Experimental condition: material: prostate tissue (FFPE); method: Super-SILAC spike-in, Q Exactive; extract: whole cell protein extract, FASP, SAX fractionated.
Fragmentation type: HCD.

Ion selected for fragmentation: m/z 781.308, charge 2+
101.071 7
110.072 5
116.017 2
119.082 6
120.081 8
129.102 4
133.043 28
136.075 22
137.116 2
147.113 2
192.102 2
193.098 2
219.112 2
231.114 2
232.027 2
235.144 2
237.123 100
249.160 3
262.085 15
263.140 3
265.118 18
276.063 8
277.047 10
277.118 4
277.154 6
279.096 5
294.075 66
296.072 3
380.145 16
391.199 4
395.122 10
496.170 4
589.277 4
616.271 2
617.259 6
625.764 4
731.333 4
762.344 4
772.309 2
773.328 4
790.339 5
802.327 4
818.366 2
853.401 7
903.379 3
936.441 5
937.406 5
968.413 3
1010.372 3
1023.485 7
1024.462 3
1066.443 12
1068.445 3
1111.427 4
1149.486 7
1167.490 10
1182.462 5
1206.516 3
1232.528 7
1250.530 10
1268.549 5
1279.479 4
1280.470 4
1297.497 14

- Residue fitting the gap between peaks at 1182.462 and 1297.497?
  The interval measures 115.035 and matches aspartate (D), residue mass 115.027.

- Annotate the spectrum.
  294.075 is y2+; 395.122 is y3+; 496.170 is y4+; 1010.372 is y8+; 1111.427 is y9+; 1182.462 is y10+; 1297.497 is y11+; 265.118 is b2+; 380.145 is b3+; 790.339 is b7+; 937.406 is b8+; 1066.443 is b9+; 1167.490 is b10+; 1268.549 is b11+; 276.063 is y2-H2O+; 1279.479 is y11-H2O+; 1149.486 is b10-H2O+; 1250.530 is b11-H2O+; 625.764 is b11-H2O++; 237.123 is a2+; 762.344 is a7+; 772.309 is precursor-H2O++; 262.085 is int. TC[Carbamidomethyl]; 277.118 is int. FE; 279.096 is int. YD; 110.072 is imm H; 120.081 is imm F; 133.043 is imm C(cam); 136.075 is imm Y

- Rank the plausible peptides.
  TYDATTHFETTC[Carbamidomethyl]D
Match confidence: near certain, 99%
Next best: n/a